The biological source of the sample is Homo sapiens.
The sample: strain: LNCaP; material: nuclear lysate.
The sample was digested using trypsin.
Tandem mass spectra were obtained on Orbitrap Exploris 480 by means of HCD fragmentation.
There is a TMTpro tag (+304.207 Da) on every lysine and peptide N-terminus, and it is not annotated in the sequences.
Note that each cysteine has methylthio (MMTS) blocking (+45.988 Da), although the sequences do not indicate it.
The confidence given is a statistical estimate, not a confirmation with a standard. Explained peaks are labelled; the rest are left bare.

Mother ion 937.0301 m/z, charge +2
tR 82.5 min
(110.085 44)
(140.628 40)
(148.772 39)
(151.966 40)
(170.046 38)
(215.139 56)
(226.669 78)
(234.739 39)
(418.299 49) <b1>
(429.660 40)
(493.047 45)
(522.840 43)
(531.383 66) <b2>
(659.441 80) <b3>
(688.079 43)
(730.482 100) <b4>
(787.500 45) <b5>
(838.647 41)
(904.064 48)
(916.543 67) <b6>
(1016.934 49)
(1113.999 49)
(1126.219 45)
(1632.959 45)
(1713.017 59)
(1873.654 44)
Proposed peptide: LLQAGEENQVLELL
Match confidence: likely
Observed mass: 1872.046 Da